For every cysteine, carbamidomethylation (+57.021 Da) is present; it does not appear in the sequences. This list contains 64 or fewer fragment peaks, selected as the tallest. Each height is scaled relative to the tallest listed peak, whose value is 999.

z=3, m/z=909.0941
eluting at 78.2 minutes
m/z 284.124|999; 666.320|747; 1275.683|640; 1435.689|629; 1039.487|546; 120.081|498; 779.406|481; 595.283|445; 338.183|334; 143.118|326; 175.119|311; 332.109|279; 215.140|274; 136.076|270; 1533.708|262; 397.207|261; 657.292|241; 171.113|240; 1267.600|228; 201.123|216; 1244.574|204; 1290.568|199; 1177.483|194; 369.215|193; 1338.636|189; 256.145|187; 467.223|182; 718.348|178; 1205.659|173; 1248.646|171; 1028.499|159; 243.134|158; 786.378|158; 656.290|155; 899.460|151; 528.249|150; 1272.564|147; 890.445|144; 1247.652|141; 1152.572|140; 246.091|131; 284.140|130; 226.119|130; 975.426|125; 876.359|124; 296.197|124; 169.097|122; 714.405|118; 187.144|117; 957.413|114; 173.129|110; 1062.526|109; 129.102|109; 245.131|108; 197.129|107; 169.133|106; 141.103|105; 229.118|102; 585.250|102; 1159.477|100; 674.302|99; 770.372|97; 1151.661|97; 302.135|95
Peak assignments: 175.119 = y1, 338.183 = y2, 467.223 = y3, 595.283 = y4, 666.320 = y5, 779.406 = y6, 1039.487 = y8, 1152.572 = y9, 1267.600 = y10, 1338.636 = y11, 1435.689 = y12, 718.348 = y12^2, 332.109 = b3, 674.302 = b7, 876.359 = b9, 975.426 = b10, 1177.483 = b12, 1290.568 = b13, 890.445 = y7-18, 585.250 = b6-18, 656.290 = b7-18, 957.413 = b10-18, 1159.477 = b12-18, 1272.564 = b13-18, 141.103 = internal PA-28, 143.118 = internal LG-28, 169.097 = internal PA, 171.113 = internal LG, 201.123 = internal DL-28, 215.140 = internal EL-28, 229.118 = internal DL, 243.134 = internal EL, 245.131 = internal LM, 284.124 = internal PAD, 302.135 = internal SDV, 397.207 = internal DIPA, 528.249 = internal PADLM, 657.292 = internal PADLME, 136.076 = imm. Y
Proposed peptides: {"TDDLGTASDVSDIPADLMELAQEYR": "good"}
Formula: C114H181N29O46S; Theoretical neutral mass: 2724.2436 Da; Error: +6.2 ppm; Bond coverage: 16 of 24; Species: Dehalobacter restrictus; Precursor neutral mass: 2724.260 Da; Stretches of unproven order: T1-D3, L4-A7, S8-D9, S11-D12, M18-E19

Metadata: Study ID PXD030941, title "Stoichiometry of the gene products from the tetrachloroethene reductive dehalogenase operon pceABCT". The biological material was derived from Dehalobacter restrictus. Peptides were produced with trypsin as the protease. Instrument used: Orbitrap Exploris 480. Fragmentation used: HCD.